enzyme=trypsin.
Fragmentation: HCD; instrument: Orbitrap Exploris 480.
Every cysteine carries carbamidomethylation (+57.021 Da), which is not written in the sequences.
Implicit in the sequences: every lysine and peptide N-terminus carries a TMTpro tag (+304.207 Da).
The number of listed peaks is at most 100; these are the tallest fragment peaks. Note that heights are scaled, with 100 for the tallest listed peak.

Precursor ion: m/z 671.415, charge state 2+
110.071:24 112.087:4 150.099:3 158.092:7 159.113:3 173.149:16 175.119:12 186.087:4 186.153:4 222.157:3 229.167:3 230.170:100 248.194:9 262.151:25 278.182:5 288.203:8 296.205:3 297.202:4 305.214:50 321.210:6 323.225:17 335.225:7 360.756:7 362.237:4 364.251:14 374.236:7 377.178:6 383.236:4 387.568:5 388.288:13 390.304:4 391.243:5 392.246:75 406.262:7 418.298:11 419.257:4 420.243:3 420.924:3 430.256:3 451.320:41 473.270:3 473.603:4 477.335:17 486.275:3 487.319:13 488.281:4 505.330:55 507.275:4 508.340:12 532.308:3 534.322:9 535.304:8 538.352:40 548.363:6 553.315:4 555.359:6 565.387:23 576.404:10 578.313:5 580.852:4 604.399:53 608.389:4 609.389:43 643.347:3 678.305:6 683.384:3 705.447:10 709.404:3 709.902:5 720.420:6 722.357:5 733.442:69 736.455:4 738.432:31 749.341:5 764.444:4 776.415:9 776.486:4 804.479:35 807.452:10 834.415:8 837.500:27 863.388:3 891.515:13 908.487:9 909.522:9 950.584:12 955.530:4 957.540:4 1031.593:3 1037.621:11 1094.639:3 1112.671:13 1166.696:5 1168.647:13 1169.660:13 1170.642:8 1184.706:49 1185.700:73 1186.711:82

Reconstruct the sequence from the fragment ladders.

The precursor has m/z 671.415 and charge 2+, which gives a neutral mass of 1340.815 Da.

y fragments, read from the C-terminus, starting with one water and one proton (19.018):
y1 451.320: +432.302 = K(+304.21)
y2 538.352: +87.032 = S
y3 609.389: +71.037 = A
y4 738.432: +129.043 = E
y5 837.500: +99.068 = V
y6 950.584: +113.084 = L/I
MH+ - last y ion: 391.24 = S with the terminal +304.21

b ions, from the N-terminus, starting at a proton (1.007):
b1 392.246: +391.239 = S with the terminal +304.21
b2 505.330: +113.084 = L/I
b3 604.399: +99.069 = V
b4 733.442: +129.043 = E
b5 804.479: +71.037 = A
b6 891.515: +87.036 = S
How far from the last b ion to MH+ minus water? 432.30 = K(+304.21)

Peptide match SIVEASK; calc. mass 1340.816 Da. The ladders do not distinguish L from I.

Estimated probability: 99%
Fragment annotation:
ion	m/z
b1	392.246
b4	733.442
b2	505.330
b3	604.399
cleaved tag	305.214
y3	609.389
y1	451.320
y2	538.352
b5	804.479
y4	738.432
y5	837.500
a2	477.335
a1	364.251
b6	891.515
b2-H2O	487.319
y6	950.584
a3	576.404
a4	705.447
y4-H2O	720.420
a5	776.486
y5++	419.257